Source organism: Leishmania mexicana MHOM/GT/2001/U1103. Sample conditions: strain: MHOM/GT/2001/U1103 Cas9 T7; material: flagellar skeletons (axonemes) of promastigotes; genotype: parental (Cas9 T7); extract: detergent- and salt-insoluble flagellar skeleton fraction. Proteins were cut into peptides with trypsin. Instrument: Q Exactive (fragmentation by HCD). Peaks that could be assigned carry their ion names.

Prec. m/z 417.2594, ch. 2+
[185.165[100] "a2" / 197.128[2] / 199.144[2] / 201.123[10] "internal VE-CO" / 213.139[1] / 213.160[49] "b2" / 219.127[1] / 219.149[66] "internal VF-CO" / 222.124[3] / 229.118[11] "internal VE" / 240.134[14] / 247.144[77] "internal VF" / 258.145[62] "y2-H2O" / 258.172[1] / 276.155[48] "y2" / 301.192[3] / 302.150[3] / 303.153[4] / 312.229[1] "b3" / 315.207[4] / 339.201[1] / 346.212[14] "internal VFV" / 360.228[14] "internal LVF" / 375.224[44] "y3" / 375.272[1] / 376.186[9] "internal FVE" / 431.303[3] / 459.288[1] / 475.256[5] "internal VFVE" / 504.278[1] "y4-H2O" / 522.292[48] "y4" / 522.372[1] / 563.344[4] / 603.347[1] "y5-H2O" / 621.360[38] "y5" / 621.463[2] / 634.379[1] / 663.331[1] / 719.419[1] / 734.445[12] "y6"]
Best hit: VLVFVEK
ID confidence: 99%
Not ruled out: none in contention
Chemical formula: C41H68N8O10
Theoretical neutral mass: 832.5058 Da
Precursor mass error: -1.9 ppm
Backbone bonds with an ion: 5 of 6
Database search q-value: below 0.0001
Protein match: Probable eukaryotic initiation factor 4A (LMXM_31_0400, E9B2G1)
Precursor neutral mass: 832.504 Da
Stretches of unproven order: E6-K7